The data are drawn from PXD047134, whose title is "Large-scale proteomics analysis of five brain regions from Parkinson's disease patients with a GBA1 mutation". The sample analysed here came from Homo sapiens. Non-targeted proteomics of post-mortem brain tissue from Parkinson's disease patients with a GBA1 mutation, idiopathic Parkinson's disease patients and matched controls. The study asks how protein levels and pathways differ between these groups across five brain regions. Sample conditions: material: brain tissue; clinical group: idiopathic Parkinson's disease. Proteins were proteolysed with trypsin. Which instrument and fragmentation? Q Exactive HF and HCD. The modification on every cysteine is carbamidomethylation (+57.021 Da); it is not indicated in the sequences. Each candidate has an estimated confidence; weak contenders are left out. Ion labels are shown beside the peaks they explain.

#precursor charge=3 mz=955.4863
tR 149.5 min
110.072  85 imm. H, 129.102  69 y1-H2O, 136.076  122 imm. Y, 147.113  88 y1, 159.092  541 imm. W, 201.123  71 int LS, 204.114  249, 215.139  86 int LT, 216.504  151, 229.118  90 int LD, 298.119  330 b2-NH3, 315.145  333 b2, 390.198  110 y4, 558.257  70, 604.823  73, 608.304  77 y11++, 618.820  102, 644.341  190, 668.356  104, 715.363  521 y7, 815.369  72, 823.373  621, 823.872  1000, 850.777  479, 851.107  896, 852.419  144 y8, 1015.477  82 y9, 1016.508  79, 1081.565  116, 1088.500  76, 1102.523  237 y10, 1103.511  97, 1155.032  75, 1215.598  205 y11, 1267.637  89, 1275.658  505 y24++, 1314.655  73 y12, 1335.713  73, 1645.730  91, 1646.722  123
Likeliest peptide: WQPPLSHNGVLTGYVLSYHPLDEGGK - 0.90
Monoisotopic mass: 2863.4293 Da; Matched intensity: 44%; Order taken from the database: W1-Q2, P3-Y14, P20-D22, E23-G25